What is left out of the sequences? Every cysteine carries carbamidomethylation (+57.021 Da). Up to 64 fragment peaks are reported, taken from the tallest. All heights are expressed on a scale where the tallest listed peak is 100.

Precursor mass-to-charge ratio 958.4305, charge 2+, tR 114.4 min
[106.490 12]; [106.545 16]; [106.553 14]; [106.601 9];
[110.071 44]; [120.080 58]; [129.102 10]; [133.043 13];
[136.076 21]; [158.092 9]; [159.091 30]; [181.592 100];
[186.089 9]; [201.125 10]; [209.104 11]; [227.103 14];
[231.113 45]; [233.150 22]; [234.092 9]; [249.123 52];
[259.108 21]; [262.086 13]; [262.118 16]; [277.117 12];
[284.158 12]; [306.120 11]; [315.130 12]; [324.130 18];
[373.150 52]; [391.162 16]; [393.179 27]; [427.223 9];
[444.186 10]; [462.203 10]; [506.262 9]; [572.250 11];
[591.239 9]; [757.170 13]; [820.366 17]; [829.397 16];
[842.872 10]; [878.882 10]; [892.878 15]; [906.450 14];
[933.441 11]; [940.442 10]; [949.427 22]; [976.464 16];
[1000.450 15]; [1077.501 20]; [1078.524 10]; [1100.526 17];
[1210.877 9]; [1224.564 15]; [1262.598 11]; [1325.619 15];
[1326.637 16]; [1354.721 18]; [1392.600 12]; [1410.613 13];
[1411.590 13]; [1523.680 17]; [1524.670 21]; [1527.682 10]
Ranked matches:
1) EFNAETFTFHADICTL	0.99
Mods: only the fixed ones
Explained intensity: 53%
Cleavages seen: 12 of 15
Source protein: Albumin (ALB, P02768)
Protein positions: 525-540
Species: Homo sapiens
Stretches of unproven order: E1-F2, H10-D12
Identified fragments: 110.071 = immonium H | 120.080 = immonium F | 133.043 = immonium C(cam) | 209.104 = int(HA) | 233.150 = y2 | 234.092 = int(CT-CO) | 249.123 = a2 | 259.108 = b2-H2O | 262.086 = int(CT) | 262.118 = int(FN) | 277.117 = b2 | 315.130 = int(NAE) | 324.130 = int(HAD) | 373.150 = b3-H2O | 391.162 = b3 | 393.179 = y3 | 444.186 = b4-H2O | 462.203 = b4 | 506.262 = y4 | 591.239 = b5 | 820.366 = y14^2+ | 829.397 = y7 | 892.878 = b15^2+ | 949.427 = precursor-H2O^2+ | 976.464 = y8 | 1077.501 = y9 | 1224.564 = y10 | 1325.619 = y11 | 1392.600 = b12-H2O | 1410.613 = b12 | 1523.680 = b13

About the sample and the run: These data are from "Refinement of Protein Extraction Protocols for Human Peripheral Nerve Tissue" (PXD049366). Derived from Homo sapiens. Conditions of this sample: material: sural nerve tissue, fresh frozen; extract: RIPA buffer, Bullet Blender. The proteins underwent trypsin digestion. The peptide ions were fragmented by HCD; the mass spectrometer was Orbitrap Eclipse.